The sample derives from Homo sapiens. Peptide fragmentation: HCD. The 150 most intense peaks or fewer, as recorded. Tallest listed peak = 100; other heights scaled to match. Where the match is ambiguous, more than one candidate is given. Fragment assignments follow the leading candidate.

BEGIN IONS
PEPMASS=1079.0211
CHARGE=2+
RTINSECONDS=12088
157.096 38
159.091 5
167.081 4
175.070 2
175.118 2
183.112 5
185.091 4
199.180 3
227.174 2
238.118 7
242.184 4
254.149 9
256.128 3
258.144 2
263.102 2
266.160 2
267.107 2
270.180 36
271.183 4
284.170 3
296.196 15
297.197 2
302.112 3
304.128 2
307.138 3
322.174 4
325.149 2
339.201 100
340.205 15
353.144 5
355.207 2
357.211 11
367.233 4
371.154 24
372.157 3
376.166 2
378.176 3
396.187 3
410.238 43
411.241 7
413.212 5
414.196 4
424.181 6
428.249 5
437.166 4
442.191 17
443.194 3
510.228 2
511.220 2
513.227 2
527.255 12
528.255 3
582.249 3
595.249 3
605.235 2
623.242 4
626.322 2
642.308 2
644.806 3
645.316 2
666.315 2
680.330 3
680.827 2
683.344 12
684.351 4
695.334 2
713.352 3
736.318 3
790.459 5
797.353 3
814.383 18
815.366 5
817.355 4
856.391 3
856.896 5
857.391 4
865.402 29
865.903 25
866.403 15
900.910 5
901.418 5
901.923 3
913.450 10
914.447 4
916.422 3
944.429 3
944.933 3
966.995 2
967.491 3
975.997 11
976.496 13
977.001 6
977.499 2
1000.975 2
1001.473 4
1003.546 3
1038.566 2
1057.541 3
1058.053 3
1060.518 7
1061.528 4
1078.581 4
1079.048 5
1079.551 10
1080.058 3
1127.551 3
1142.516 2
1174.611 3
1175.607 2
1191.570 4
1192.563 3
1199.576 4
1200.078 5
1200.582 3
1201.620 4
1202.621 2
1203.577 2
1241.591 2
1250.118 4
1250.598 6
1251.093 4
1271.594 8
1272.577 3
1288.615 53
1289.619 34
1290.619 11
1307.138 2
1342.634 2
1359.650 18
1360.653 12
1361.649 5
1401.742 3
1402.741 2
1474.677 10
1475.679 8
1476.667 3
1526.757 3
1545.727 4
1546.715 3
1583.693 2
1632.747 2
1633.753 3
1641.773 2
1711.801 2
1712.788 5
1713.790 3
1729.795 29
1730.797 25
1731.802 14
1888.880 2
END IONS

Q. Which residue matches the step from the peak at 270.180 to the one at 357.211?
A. Here the gap is 87.031, a match for serine (S) with its residue mass of 87.032.

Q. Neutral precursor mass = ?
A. The expression (m/z − 1.00728) × 2 evaluates to 2156.028 Da.

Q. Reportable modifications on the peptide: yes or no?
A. Yes. To be listed: carbamylation on the N-terminus.

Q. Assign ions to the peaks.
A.
* 157.096 = b1
* 167.081 = internal-PS-H2O
* 185.091 = internal-PS
* 238.118 = internal-SAP-H2O
* 242.184 = a2
* 256.128 = internal-SAP
* 258.144 = y2-H2O
* 267.107 = internal-HE
* 270.180 = b2
* 271.183 = b2+i
* 339.201 = b3-H2O
* 340.205 = b3-H2O+i
* 357.211 = b3
* 371.154 = internal-PSAD
* 372.157 = internal-PSAD+i
* 376.166 = internal-PMF
* 396.187 = y3-NH3
* 410.238 = b4-H2O
* 411.241 = b4-H2O+i
* 413.212 = y3
* 428.249 = b4
* 442.191 = internal-PSADA
* 443.194 = internal-PSADA+i
* 510.228 = y4-NH3
* 527.255 = y4
* 528.255 = y4+i
* 626.322 = y5
* 644.806 = y11²⁺
* 666.315 = y6-NH3
* 680.330 = y12²⁺
* 680.827 = y12²⁺+i
* 683.344 = y6
* 684.351 = y6+i
* 797.353 = y7-NH3
* 814.383 = y7
* 856.391 = y16-H2O²⁺
* 856.896 = y16-NH3²⁺
* 857.391 = y16-NH3²⁺+i
* 865.402 = y16²⁺
* 865.903 = y16²⁺+i
* 866.403 = y16²⁺+2i
* 900.910 = y17²⁺
* 901.418 = y17²⁺+i
* 901.923 = y17²⁺+2i
* 913.450 = y8
* 914.447 = y8+i
* 944.429 = y18²⁺
* 944.933 = y18²⁺+i
* 1000.975 = y19²⁺
* 1001.473 = y19²⁺+i
* 1060.518 = y9
* 1061.528 = y9+i
* 1191.570 = y10
* 1192.563 = y10+i
* 1271.594 = y11-NH3
* 1288.615 = y11
* 1289.619 = y11+i
* 1290.619 = y11+2i
* 1342.634 = y12-NH3
* 1359.650 = y12
* 1360.653 = y12+i
* 1361.649 = y12+2i
* 1474.677 = y13
* 1475.679 = y13+i
* 1545.727 = y14
* 1632.747 = y15
* 1633.753 = y15+i
* 1711.801 = y16-H2O
* 1729.795 = y16
* 1730.797 = y16+i
* 1731.802 = y16+2i

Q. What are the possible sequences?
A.
- [Carbamyl]-IISAPSADAPMFVMGVNHEK (prob. 0.99)